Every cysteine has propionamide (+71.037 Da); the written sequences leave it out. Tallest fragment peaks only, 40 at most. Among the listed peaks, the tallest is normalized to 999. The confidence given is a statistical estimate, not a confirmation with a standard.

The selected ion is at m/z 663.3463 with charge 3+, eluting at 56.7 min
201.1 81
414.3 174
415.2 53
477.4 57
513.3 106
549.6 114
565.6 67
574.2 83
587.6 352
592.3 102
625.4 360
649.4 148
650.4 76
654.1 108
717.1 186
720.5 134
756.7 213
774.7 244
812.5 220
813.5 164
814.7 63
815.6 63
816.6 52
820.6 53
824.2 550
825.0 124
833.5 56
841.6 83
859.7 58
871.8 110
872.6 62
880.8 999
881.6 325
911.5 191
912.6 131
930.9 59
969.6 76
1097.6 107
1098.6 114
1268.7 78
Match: DILVDREQWLKDQMAK, 99%
PTMs: none; Error: -1.3 ppm; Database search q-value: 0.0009; Precursor neutral mass: 1987.017 Da
Matched peaks:
| m/z | ion |
|---|---|
| 201.1 | a2 or y2-NH3 |
| 477.4 | y4 |
| 574.2 | y9²⁺ or y5-H2O |
| 587.6 | y14³⁺ |
| 592.3 | y5 |
| 625.4 | y15³⁺ |
| 717.1 | y11²⁺ |
| 720.5 | y6 |
| 756.7 | b12²⁺ |
| 774.7 | y12²⁺ |
| 820.6 | b13²⁺ |
| 824.2 | y13²⁺ |
| 833.5 | y7 |
| 841.6 | b7 |
| 871.8 | y14-H2O²⁺ or y14-NH3²⁺ |
| 880.8 | y14²⁺ |
| 969.6 | b8 |
| 1268.7 | b10 |

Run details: Recorded for this sample: run type: fraction series; organism: Methanosaeta and Candidatus Velamenicoccus archaeovorus (enrichment culture); material: cells; medium: methanogenic medium with limonene as carbon source; extract: 10 000 S pellet (10kS cells); fraction: gel slice 04. The proteins had been digested by trypsin. Fragment spectra were generated by CID and measured on LTQ Orbitrap Velos. Fragment masses are of low resolution, good to about 0.5 m/z.